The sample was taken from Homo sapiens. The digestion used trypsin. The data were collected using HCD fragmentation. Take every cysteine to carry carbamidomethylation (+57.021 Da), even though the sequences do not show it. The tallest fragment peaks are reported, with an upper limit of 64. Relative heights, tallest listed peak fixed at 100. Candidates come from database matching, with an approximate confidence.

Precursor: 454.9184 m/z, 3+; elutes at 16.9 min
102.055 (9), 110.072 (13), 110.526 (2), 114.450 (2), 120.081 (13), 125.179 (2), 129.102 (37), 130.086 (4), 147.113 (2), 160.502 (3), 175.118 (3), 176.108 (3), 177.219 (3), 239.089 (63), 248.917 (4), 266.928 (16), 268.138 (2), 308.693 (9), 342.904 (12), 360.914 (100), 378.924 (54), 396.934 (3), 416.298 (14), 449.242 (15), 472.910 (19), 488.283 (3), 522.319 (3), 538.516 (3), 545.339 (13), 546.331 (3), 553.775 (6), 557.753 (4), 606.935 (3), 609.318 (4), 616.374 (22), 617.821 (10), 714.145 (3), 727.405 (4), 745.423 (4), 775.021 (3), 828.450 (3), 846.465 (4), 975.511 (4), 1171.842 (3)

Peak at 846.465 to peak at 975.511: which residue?
The two peaks differ by 129.046; this matches glutamate (E), residue mass 129.043.

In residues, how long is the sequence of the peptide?
Peptide length = 11 residues.

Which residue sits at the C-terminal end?
That is lysine (K).

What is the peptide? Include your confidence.
KKMETEAELRK, 0.99

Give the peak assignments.
147.113	y1
416.298	y3
545.339	y4
616.374	y5
308.693	y5++
745.423	y6
846.465	y7
975.511	y8
553.775	y9++
617.821	y10++
129.102	b2++
130.086	y1-NH3
727.405	y6-H2O
828.450	y7-H2O
609.318	y10-NH3++
449.242	prec-NH3+++
102.055	Imm-E